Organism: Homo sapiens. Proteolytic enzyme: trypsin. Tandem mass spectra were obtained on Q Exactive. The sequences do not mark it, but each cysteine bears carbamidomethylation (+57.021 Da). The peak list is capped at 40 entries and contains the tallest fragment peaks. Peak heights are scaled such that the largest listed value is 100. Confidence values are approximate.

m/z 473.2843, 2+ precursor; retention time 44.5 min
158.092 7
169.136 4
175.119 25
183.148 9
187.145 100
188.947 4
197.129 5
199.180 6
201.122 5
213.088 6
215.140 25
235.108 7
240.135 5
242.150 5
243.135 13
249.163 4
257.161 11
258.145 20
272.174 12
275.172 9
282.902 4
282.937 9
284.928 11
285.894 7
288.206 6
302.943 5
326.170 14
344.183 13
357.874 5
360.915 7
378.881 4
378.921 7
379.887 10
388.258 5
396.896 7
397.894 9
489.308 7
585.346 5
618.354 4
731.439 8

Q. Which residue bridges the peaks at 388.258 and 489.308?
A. A residue mass of 101.048, that of threonine (T), matches the observed gap of 101.050.

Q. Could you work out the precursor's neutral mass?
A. 944.554 Da [(m/z − 1.00728) × 2].

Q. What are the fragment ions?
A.
275.172	y2
388.258	y3
489.308	y4
618.354	y5
731.439	y6
215.140	b2
257.161	y2-18
258.145	y2-17
197.129	b2-18
187.145	a2
242.150	internal LQ
243.135	internal LE
344.183	internal LET

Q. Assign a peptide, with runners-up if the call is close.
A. TLLETLQK
Match confidence: near certain
Also possible: none close